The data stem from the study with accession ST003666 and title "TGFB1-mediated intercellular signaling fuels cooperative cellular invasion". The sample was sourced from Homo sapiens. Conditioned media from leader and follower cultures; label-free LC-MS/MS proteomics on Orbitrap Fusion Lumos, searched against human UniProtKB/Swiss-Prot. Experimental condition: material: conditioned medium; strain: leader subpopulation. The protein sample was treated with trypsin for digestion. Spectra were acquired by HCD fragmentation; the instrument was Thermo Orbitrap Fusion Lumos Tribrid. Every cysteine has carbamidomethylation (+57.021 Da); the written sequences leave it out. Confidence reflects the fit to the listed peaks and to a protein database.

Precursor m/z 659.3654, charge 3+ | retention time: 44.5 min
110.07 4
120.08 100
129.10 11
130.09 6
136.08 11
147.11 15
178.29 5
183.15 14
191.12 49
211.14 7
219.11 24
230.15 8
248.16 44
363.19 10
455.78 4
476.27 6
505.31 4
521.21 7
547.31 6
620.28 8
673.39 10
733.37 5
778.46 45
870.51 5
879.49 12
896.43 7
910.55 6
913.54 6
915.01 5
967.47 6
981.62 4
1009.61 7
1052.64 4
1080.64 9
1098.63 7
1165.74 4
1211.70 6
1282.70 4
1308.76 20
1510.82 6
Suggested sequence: FASDPILYRPVAVALDTK (0.99)
Modified residues: none
Molecular formula: C92H146N22O26
Precursor error: -1.8 ppm
Share of listed intensity explained: 74%
Cleavages seen: 10 of 17
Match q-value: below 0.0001
Species: Homo sapiens
Explained peaks: 120.08: imm. F | 129.10: y1-H2O+ | 130.09: y1-NH3+ | 136.08: imm. Y | 147.11: y1+ | 183.15: internal PI-CO | 191.12: a2+ | 211.14: internal PI | 219.11: b2+ | 230.15: y2-H2O+ | 248.16: y2+ | 363.19: y3+ | 476.27: y4+ | 547.31: y5+ | 673.39: y12++ | 778.46: y14++ | 879.49: y16++ | 913.54: y9+ | 915.01: y17++